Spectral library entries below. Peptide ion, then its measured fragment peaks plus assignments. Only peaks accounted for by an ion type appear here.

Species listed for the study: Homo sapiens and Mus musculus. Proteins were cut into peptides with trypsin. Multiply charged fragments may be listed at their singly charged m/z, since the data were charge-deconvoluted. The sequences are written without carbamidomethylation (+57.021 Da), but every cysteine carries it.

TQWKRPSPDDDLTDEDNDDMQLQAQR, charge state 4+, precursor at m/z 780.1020
101.071 34.1 <immonium Q>
104.053 33.8 <immonium M>
175.118 45.7 <y1+>
230.111 9.9 <b2+>
303.175 11.4 <y2+>
374.213 32.5 <y3+>
502.270 39.1 <y4+>
615.350 84.4 <y5+>
720.347 20.4 <b12++>
743.407 29.5 <y6+>
828.383 23.2 <b14++>
892.898 11.1 <b15++>
950.413 31.7 <b16++>
2226.887 31.0 <b19-NH3+>
2243.903 100.0 <b19+>
Probability correct: 99%